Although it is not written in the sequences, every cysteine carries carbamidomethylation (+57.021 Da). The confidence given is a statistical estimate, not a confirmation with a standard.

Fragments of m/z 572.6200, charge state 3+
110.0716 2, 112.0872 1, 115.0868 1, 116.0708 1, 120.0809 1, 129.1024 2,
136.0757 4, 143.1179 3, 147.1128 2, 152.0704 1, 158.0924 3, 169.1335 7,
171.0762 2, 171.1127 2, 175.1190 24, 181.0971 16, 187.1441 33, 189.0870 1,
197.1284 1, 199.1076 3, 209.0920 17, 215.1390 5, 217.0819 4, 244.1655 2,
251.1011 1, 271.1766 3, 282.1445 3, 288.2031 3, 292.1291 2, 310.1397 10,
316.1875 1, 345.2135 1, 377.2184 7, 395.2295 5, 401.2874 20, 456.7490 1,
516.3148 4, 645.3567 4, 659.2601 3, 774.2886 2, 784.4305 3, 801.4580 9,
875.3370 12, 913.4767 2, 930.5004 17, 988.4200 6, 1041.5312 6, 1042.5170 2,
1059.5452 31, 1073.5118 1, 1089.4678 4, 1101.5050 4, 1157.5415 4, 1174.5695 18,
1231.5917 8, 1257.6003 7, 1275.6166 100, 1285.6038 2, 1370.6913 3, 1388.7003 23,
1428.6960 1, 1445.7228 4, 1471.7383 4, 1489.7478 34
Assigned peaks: 175.12 is y1, 288.20 is y2, 401.29 is y3, 516.31 is y4, 645.36 is y5, 801.46 is y6, 930.50 is y7, 1059.55 is y8, 1174.57 is y9, 1275.62 is y10, 1388.70 is y11, 1489.75 is y12, 158.09 is y1-NH3, 271.18 is y2-NH3, 784.43 is y6-NH3, 913.48 is y7-NH3, 456.75 is y7-H2O++, 1041.53 is y8-H2O, 1042.52 is y8-NH3, 1157.54 is y9-NH3, 1257.60 is y10-H2O, 1370.69 is y11-H2O, 1471.74 is y12-H2O, 209.09 is b2-H2O, 310.14 is b3-H2O, 199.11 is a2, 187.14 is int TI-CO, 189.09 is int TD-CO, 197.13 is int TI-H2O, 215.14 is int TI, 217.08 is int TD, 316.19 is int TIT, 112.09 is Imm-R-NH3
Proposed peptide: EPTITDEEREDILR 99%
PTMs: none
Chemical formula: C71H118N20O29
Intensity explained: 78%
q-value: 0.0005
Measured neutral mass: 1714.838 Da
Residues the ladder does not order: E1-P2

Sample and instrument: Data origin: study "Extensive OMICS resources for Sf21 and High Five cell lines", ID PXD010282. Species listed for the study: Spodoptera frugiperda and Trichoplusia ni. The protease here was trypsin. Fragments with a clear isotope pattern were recalculated as singly charged ions.